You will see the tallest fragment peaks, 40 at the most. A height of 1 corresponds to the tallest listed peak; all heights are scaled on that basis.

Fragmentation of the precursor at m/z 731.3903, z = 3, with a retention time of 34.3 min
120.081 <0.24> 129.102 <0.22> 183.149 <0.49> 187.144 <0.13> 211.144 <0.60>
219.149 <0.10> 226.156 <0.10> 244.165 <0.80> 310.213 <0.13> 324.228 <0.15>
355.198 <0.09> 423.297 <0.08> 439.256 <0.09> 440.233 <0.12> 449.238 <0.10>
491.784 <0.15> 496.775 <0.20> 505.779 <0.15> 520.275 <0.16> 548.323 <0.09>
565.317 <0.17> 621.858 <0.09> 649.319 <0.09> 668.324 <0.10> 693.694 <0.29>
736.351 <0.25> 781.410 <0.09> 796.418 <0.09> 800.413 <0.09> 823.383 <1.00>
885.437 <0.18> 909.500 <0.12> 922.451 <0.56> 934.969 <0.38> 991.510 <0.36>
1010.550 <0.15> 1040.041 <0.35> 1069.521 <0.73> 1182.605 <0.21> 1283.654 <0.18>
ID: IPLVENDKTIFVSSEFEPK
Confidence: high, 99%
Other possibilities: none
Modifications: none
Formula: C101H158N22O32
Calculated monoisotopic mass: 2191.1413 Da
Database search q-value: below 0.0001
Residues whose order the peaks leave open: E5-D7, F16-E17, P18-K19
Interpreted peaks: {"823.383": "y7", "244.165": "y2", "1069.521": "y9", "211.144": "b2", "922.451": "y8", "183.149": "a2", "934.969": "y16^2", "991.510": "y17^2", "1040.041": "y18^2", "693.694": "y18^3", "736.351": "y6", "120.081": "immonium F", "129.102": "y1-H2O", "1182.605": "y10", "496.775": "b9-H2O^2", "1283.654": "y11", "885.437": "y15^2", "520.275": "y4", "1010.550": "b9", "505.779": "b9^2", "324.228": "b3", "310.213": "int PLV", "909.500": "b8", "226.156": "y2-H2O", "668.324": "int PLVEND", "781.410": "b7", "355.198": "y3-H2O", "649.319": "y5", "439.256": "int PLVE", "423.297": "b4"}

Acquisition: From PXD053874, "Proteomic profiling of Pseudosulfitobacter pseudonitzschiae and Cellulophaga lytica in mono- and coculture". Organisms in this study: Cellulophaga lytica and Pseudosulfitobacter pseudonitzschiae. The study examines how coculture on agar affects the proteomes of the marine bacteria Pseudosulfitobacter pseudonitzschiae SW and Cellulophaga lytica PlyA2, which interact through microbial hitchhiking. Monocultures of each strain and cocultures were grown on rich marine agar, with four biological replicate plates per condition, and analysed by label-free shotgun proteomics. Experimental condition: material: cells from agar colonies; medium: RMAR agar (1.2% agar). Cleaved with trypsin. Spectra were acquired by HCD fragmentation; the instrument was Orbitrap Exploris 480.